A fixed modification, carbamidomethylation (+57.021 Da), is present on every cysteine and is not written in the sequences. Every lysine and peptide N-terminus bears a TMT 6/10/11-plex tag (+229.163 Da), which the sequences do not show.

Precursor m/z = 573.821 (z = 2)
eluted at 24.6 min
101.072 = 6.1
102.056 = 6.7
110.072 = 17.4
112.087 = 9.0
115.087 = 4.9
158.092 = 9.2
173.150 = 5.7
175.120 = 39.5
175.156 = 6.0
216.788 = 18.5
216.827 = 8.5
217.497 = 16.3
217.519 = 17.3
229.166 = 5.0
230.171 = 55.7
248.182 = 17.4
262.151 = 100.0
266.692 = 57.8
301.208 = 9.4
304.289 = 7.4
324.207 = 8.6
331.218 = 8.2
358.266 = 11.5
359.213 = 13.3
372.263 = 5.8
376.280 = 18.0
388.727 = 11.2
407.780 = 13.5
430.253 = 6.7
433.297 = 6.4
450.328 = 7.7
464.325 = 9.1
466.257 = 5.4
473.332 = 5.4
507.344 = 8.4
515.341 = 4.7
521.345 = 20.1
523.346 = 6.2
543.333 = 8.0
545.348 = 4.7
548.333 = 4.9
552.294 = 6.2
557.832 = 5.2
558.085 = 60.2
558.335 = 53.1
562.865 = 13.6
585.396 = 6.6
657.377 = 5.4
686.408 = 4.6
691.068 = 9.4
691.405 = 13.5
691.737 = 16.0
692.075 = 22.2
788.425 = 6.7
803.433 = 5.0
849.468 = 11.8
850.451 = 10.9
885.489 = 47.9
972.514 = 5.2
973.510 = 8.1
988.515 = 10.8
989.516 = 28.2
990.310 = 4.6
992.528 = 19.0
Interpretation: EALGGLDSR
Posterior probability: 99%
Molecular formula: C45[13C]4H84N13[15N]O17
Calculated mass: 1145.6243 Da
Matched intensity: 33%
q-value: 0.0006
Precursor neutral mass: 1145.627 Da
Stretches of unproven order: L6-D7
Annotated peaks: y1 175.120 | y2 262.151 | y8 788.425 | b1 359.213 | b2 430.253 | b3 543.333 | b5 657.377 | b7 885.489 | b8 972.514 | y1-NH3 158.092 | a1 331.218 | a3 515.341 | immonium E 102.056 | immonium R-NH3 112.087 | tag ion 230.171

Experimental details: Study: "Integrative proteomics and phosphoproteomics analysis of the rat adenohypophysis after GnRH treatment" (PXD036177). The sample was obtained from Rattus norvegicus. The sample: material: adenohypophysis; multiplexed conditions: negative control and GnRH (gonadorelin) treated. Protease: trypsin. Spectra were recorded on Q Exactive HF using HCD fragmentation.